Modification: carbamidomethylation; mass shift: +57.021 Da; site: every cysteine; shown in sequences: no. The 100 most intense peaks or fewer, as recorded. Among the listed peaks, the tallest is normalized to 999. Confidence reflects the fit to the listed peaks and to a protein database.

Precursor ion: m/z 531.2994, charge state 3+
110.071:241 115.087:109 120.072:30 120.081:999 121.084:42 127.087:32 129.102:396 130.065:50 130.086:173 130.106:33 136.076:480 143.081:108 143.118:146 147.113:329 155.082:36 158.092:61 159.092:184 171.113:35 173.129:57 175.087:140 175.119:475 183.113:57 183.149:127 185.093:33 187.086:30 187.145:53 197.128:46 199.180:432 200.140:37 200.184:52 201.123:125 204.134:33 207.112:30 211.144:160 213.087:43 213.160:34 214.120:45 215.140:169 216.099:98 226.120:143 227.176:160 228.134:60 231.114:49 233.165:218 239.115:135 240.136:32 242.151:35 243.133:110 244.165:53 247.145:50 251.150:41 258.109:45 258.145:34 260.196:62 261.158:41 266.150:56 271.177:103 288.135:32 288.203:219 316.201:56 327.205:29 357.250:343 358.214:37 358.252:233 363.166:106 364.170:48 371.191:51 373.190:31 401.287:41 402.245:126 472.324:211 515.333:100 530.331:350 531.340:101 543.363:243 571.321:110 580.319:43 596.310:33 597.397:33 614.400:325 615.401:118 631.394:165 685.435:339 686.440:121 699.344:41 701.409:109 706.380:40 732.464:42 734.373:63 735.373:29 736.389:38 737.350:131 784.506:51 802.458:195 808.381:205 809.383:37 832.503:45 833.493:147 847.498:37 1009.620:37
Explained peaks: y1 +R 175.12, y2 +L 288.20, y3 +I 401.29, y4 +A 472.32, y5 +A 543.36, y6 +A 614.40, y7 +A 685.44, y8 +V 784.51, y11 +PGA 1009.62, b2 +LE 243.13, b3 +Q 371.19, b7 737.35, b8 +A 808.38, y1-NH3 158.09, y2-NH3 271.18, a2 215.14, internal AAA 214.12, internal PGA 226.12, internal GAV 228.13, internal AVA 242.15, internal AAAI 327.21, y6 isotope 615.40, y7 isotope 686.44, b8 isotope 809.38
Ranking: {"LEQPDPGAVAAAAILR": "99%"}
Modifications: none
Elemental formula: C70H118N20O22
Share of listed intensity explained: 28%
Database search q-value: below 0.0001
Protein match: Triokinase/FMN cyclase (TKFC, Q3LXA3)
Observed mass: 1590.876 Da
Likely also present: FLTWILNR [z=2] - b2 261.16, y3 402.25, y4 515.33, y5 701.41, y6 802.46

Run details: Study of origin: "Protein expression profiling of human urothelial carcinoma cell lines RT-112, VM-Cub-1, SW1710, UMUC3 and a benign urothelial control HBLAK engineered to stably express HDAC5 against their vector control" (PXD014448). organism=Homo sapiens. Digested with trypsin. Fragmentation: HCD; instrument: Q Exactive.